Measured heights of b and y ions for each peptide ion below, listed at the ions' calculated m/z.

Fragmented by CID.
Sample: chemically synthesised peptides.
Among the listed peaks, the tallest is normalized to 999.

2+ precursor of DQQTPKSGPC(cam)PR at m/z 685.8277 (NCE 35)
244.093 60 b(2)
272.172 30 y(2)
337.158 20 y(6)^2+
372.151 50 b(3)
421.704 20 b(8)^2+
449.732 60 y(8)^2+
473.199 140 b(4)
500.256 60 y(9)^2+
529.255 60 y(4)
564.285 80 y(10)^2+
586.277 180 y(5)
598.772 10 b(11)^2+
628.314 519 y(11)^2+
673.309 260 y(6)
785.379 50 b(7)
801.404 40 y(7)
898.456 999 y(8)
999.504 220 y(9)
1099.484 20 b(10)
1127.563 60 y(10)

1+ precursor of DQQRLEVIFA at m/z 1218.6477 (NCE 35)
528.253 30 b(4)
641.337 10 b(5)
770.379 100 b(6)
847.504 20 y(7)
869.448 40 b(7)
975.562 30 y(8)
982.532 50 b(8)
1103.621 999 y(9)
1129.600 90 b(9)

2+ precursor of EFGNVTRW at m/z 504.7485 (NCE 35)
205.097 320 y(1)
277.118 50 b(2)
338.182 10 y(5)^2+
361.198 270 y(2)
366.693 30 y(6)^2+
402.704 40 b(7)^2+
440.227 20 y(7)^2+
448.183 30 b(4)
462.246 999 y(3)
547.251 70 b(5)
561.314 310 y(4)
648.299 10 b(6)
675.357 30 y(5)
732.379 190 y(6)
804.400 150 b(7)
879.447 10 y(7)

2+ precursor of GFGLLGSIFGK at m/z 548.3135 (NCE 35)
204.134 50 y(2)
205.097 70 b(2)
262.119 160 b(3)
351.203 130 y(3)
375.203 240 b(4)
464.287 40 y(4)
488.287 569 b(5)
519.803 20 y(10)^2+
608.340 999 y(6)
632.340 20 b(7)
721.424 759 y(7)
745.424 50 b(8)
834.508 50 y(8)
891.530 260 y(9)
892.493 180 b(9)
949.514 20 b(10)

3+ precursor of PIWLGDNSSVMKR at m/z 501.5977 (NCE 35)
175.119 43 y(1)
211.144 98 b(2)
267.165 22 y(4)^2+
303.214 11 y(2)
310.681 11 y(5)^2+
354.197 22 y(6)^2+
397.223 76 b(3)
411.219 271 y(7)^2+
434.254 54 y(3)
468.732 43 y(8)^2+
510.307 33 b(4)
533.323 43 y(4)
553.785 163 y(10)^2+
567.329 11 b(5)
620.355 54 y(5)
646.824 999 y(11)^2+
664.837 11 b(12)^2+
682.356 43 b(6)
703.366 185 y(12)^2+
707.387 22 y(6)
821.430 22 y(7)
993.478 33 y(9)

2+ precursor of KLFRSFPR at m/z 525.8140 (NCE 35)
175.119 526 y(1)
242.186 105 b(2)
272.172 210 y(2)
331.690 53 y(5)^2+
389.255 263 b(3)
390.232 158 b(6)^2+
405.224 421 y(6)^2+
419.240 158 y(3)
438.758 210 b(7)^2+
461.767 631 y(7)^2+
506.272 999 y(4)
545.356 315 b(4)
632.388 158 b(5)
662.373 421 y(5)
779.456 368 b(6)
809.442 315 y(6)
876.509 473 b(7)
922.526 315 y(7)

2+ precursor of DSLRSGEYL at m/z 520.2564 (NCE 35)
203.066 50 b(2)
295.165 639 y(2)
308.656 10 b(6)^2+
316.150 20 b(3)
373.177 20 b(7)^2+
419.227 60 y(7)^2+
424.208 40 y(3)
454.709 999 b(8)^2+
462.743 80 y(8)^2+
472.251 410 b(4)
481.229 40 y(4)
559.283 60 b(5)
568.261 270 y(5)
616.305 60 b(6)
724.362 220 y(6)
745.348 889 b(7)
837.446 140 y(7)
908.411 869 b(8)

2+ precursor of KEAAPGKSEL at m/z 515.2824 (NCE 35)
258.145 170 b(2)
261.145 10 y(2)
315.676 30 y(6)^2+
329.182 130 b(3)
348.177 50 y(3)
385.214 20 b(8)^2+
400.219 460 b(4)
449.735 190 b(9)^2+
476.271 40 y(4)
497.272 120 b(5)
533.293 40 y(5)
554.293 40 b(6)
630.346 999 y(6)
682.388 290 b(7)
701.383 170 y(7)
769.420 40 b(8)
772.420 380 y(8)
898.463 20 b(9)
901.463 430 y(9)

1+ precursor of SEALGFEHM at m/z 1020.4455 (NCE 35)
287.117 60 y(2)
401.203 20 b(4)
416.160 130 y(3)
458.225 20 b(5)
563.228 90 y(4)
605.293 50 b(6)
620.250 400 y(5)
733.334 440 y(6)
734.336 120 b(7)
804.371 689 y(7)
871.394 999 b(8)
933.413 20 y(8)

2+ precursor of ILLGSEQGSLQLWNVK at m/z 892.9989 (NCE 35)
340.259 20 b(3)
360.224 300 y(3)
397.281 20 b(4)
484.313 20 b(5)
546.303 529 y(4)
586.825 10 y(10)^2+
613.356 70 b(6)
659.388 460 y(5)
694.862 10 y(12)^2+
723.373 160 y(13)^2+
741.414 190 b(7)
779.915 999 y(14)^2+
787.446 400 y(6)
798.436 70 b(8)
836.457 80 y(15)^2+
900.530 180 y(7)
987.562 190 y(8)
998.552 130 b(10)
1044.584 609 y(9)
1126.610 230 b(11)
1172.642 280 y(10)
1239.694 280 b(12)
1301.685 160 y(11)
1388.717 100 y(12)
1425.774 240 b(13)
1445.738 220 y(13)
1539.817 70 b(14)
1558.822 50 y(14)
1638.885 110 b(15)

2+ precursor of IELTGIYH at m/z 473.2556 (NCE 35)
156.077 72 y(1)
243.134 445 b(2)
319.140 36 y(2)
352.192 241 y(6)^2+
356.218 96 b(3)
416.714 24 y(7)^2+
432.224 36 y(3)
457.266 96 b(4)
489.246 180 y(4)
514.287 12 b(5)
590.293 217 y(5)
627.371 12 b(6)
703.377 999 y(6)
790.435 24 b(7)
832.420 48 y(7)

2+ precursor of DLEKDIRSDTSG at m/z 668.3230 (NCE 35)
229.118 100 b(2)
264.119 30 y(3)
357.687 20 b(6)^2+
358.161 90 b(3)
435.738 10 b(7)^2+
466.178 20 y(5)
479.254 50 b(8)^2+
486.256 90 b(4)
489.746 440 y(9)^2+
536.767 420 b(9)^2+
554.267 330 y(10)^2+
587.291 130 b(10)^2+
601.283 509 b(5)
610.810 799 y(11)^2+
622.279 370 y(6)
630.807 140 b(11)^2+
714.367 60 b(6)
735.363 989 y(7)
850.390 999 y(8)
870.468 110 b(7)
957.500 30 b(8)
978.485 440 y(9)
1072.527 100 b(9)
1107.528 160 y(10)
1173.575 20 b(10)

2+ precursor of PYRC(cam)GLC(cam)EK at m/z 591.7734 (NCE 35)
261.123 70 b(2)
275.139 10 y(4)^2+
276.155 100 y(2)
303.649 30 y(5)^2+
317.642 20 b(5)^2+
374.184 70 b(6)^2+
417.224 330 b(3)
436.186 400 y(3)
454.199 180 b(7)^2+
461.715 260 y(7)^2+
518.721 589 b(8)^2+
543.247 380 y(8)^2+
549.270 150 y(4)
577.255 310 b(4)
606.292 160 y(5)
634.277 150 b(5)
747.361 889 b(6)
766.322 340 y(6)
907.391 260 b(7)
922.423 260 y(7)
1036.434 999 b(8)
1085.487 180 y(8)